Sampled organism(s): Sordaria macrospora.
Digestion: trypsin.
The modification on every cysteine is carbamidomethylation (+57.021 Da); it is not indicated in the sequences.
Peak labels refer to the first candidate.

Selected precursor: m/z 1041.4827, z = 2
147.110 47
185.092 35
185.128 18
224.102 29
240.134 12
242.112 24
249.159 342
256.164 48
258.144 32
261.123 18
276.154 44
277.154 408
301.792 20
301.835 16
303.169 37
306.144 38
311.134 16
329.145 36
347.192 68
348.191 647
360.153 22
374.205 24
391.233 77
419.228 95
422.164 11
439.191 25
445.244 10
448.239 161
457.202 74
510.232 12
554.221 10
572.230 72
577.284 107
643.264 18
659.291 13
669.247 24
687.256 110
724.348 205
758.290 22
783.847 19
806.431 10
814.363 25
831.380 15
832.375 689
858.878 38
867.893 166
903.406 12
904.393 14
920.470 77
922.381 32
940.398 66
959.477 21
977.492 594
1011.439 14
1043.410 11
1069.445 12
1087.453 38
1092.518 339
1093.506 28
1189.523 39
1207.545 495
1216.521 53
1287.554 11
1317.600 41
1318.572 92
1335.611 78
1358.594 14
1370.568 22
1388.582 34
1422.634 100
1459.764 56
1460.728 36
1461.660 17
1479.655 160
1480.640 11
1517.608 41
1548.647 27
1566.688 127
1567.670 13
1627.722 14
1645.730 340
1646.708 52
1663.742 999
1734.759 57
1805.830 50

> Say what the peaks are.
int PS	185.092
int IA	185.128
int PSG-H2O	224.102
int AAP	240.134
int PSG	242.112
a2	249.159
int IAA	256.164
y2-H2O	258.144
y2	276.154
b2	277.154
int PSGS	329.145
y3	347.192
b3	348.191
int SGSQ	360.153
a4	391.233
b4	419.228
y4	448.239
int PSGSQ	457.202
int PSGSQN(deam)	572.230
y5	577.284
y6	724.348
y15++	783.847
y16++	832.375
y17++	867.893
y18++	903.406
y8	920.470
y9-H2O	959.477
y9	977.492
y10	1092.518
y11-H2O	1189.523
y11	1207.545
y12-H2O	1317.600
y12-NH3	1318.572
y12	1335.611
y13	1422.634
y14	1479.655
y15	1566.688
y16-H2O	1645.730
y16-NH3	1646.708
y16	1663.742

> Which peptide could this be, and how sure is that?
1. YIAAPSGSQN(deam)DGPVFETAEK (98%)